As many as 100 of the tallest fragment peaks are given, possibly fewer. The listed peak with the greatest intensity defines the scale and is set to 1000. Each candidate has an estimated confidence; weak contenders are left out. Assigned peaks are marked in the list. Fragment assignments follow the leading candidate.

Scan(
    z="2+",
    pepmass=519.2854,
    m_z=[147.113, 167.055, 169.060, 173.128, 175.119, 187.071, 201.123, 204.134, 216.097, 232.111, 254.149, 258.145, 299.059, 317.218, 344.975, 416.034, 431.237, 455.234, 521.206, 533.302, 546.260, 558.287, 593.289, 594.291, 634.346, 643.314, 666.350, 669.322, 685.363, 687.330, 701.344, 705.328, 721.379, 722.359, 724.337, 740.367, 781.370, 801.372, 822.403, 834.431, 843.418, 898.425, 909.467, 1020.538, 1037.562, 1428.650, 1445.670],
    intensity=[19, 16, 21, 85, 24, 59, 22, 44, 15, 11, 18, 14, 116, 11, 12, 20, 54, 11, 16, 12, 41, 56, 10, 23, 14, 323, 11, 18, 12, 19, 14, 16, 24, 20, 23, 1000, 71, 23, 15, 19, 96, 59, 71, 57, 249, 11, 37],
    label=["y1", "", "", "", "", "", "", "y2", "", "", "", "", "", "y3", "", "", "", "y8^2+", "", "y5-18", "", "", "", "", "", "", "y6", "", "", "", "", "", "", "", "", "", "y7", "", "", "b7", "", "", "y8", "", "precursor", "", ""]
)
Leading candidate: KKDDSFLGK
Confidence: very likely, 90%
Calculated mass: 1036.5553 Da
Share of listed intensity explained: 18%
Source protein: Alpha-parvin (PARVA, Q9NVD7)
Protein positions: 24-32

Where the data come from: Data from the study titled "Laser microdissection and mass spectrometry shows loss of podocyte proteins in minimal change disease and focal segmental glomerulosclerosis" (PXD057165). Sample source (organism): Homo sapiens. The enzyme used for digestion was trypsin. Acquisition was done on Q Exactive.